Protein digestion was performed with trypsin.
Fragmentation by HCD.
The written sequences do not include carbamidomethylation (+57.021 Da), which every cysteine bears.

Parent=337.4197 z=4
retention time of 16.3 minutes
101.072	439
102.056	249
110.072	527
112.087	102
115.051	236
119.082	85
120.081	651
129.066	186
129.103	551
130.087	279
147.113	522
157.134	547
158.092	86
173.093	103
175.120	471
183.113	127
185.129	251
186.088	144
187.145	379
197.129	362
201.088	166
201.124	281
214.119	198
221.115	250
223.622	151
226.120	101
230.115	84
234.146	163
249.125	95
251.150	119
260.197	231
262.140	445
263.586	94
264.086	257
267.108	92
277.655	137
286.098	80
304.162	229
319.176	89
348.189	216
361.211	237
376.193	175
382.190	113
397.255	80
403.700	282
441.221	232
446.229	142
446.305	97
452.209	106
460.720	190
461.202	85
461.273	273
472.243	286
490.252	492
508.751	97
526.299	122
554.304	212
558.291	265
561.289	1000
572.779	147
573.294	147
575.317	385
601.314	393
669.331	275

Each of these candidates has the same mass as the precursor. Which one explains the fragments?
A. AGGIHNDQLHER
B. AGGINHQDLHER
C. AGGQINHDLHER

AGGQINHDLHER (C).

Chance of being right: 99%
Peak assignments: 101.07 a2; 102.06 imm(E); 110.07 imm(H); 112.09 imm(R-NH3); 129.07 b2; 158.09 a3; 175.12 y1; 186.09 b3; 221.12 y3^2; 277.66 y4^2; 304.16 y2; 403.70 y6^2; 441.22 y3; 452.21 y7-NH3^2; 460.72 y7^2; 508.75 y8-NH3^2; 554.30 y4; 572.78 y9-NH3^2; 669.33 y5